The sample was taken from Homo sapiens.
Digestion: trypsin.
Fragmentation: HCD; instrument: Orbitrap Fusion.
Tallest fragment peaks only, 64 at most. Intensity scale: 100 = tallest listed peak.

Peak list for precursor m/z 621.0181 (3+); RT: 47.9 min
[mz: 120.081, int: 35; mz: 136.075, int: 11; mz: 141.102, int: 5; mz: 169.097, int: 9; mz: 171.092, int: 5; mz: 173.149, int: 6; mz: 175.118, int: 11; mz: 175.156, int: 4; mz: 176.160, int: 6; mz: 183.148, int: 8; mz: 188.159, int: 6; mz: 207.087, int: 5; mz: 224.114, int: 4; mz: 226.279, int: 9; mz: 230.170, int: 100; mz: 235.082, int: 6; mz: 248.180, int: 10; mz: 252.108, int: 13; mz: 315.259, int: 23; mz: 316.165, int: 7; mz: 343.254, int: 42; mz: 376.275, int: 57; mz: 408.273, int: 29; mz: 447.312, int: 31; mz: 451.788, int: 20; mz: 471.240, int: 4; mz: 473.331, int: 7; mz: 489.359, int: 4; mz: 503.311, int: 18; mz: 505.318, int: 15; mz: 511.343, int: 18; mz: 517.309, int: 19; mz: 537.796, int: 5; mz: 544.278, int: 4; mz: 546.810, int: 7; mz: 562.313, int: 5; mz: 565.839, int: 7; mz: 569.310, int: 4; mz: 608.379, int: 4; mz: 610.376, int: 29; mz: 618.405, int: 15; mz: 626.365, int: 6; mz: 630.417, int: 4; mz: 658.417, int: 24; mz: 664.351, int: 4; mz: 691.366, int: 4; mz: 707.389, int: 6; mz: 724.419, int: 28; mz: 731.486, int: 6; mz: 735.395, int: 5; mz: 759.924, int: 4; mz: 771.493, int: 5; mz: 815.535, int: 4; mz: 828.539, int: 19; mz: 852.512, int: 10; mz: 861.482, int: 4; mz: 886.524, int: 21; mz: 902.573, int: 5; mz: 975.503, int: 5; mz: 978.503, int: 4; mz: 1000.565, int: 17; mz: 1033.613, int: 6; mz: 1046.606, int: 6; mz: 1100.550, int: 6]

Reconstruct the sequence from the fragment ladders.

The precursor, m/z 621.0181 with charge state 3+, has neutral mass 1860.032 Da.

Beginning at water plus a proton (19.018), read the y ions from the C-terminus:
y1 376.275: +357.257 = K(+229.16)
y2 447.312: +71.037 = A
y3 610.376: +163.064 = Y
y4 724.419: +114.043 = N
y5 861.482: +137.063 = H
What remains between the final y ion and the whole peptide (MH+)? 999.56 = residues not identified by this step

The b ions, taken from the N-terminus, build up from a proton (1.007):
b1 343.254: +342.247 = L/I with the terminal +229.16
b3 511.343: +168.089 = perhaps A + P (order unknown)
b4 658.417: +147.074 = F
b5 771.493: +113.076 = L/I
b6 886.524: +115.031 = D
b7 1000.565: +114.041 = N

What the steps support is [TMT6plex]-L(168.089 Da)FLDNHNYAK[TMT6plex]; they leave the rest open. L is written for L/I.

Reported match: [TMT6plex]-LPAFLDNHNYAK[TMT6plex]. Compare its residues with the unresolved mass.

168.089 Da is PA, whose residues add up to 168.090.
The peptide's calculated mass is 1860.030 Da.

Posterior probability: 0.99
Ions assigned: {"F immonium": 120.081, "Y immonium": 136.075, "internal PA-CO": 141.102, "internal PA": 169.097, "internal NH-CO": 224.114, "tag ion": 230.170, "internal NH": 252.108, "a1": 315.259, "internal PAF": 316.165, "b1": 343.254, "y1": 376.275, "y2": 447.312, "b3": 511.343, "internal PAFLD": 544.278, "b8 2+": 569.310, "y3": 610.376, "a4": 630.417, "b4": 658.417, "y4-NH3": 707.389, "y4": 724.419, "b5": 771.493, "y5": 861.482, "b6": 886.524, "b7": 1000.565}